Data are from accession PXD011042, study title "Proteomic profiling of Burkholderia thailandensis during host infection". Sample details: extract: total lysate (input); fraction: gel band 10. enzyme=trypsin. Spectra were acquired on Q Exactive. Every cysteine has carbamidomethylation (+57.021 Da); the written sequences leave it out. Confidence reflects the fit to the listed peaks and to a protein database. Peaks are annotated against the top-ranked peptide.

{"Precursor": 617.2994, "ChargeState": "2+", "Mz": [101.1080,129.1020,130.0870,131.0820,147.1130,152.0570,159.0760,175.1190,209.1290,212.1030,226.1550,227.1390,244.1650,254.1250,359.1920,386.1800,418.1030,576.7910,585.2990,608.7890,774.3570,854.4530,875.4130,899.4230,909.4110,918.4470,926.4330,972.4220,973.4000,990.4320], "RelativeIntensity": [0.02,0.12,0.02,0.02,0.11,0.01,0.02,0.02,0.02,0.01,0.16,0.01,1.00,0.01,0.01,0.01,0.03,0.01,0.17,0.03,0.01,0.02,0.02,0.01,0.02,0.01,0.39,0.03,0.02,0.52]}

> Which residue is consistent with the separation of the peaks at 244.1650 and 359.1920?
The gap amounts to 115.0270; the matching residue is aspartate (D) at residue mass 115.0269.

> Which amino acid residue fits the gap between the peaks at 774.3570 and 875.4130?
The spacing comes out at 101.0560. That corresponds to threonine (T), residue mass 101.0477.

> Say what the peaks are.
147.1130 -> y1; 244.1650 -> y2; 359.1920 -> y3; 386.1800 -> b3; 774.3570 -> b7; 875.4130 -> b8; 990.4320 -> b9; 129.1020 -> y1-18; 130.0870 -> y1-17; 226.1550 -> y2-18; 227.1390 -> y2-17; 254.1250 -> b2-17; 926.4330 -> b9-64; 972.4220 -> b9-18; 973.4000 -> b9-17; 585.2990 -> prec-64(2+); 608.7890 -> prec-17(2+); 101.1080 -> imm(K)

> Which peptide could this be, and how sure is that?
NRDLM[Oxidation]GATDPK
How sure: very high, 99%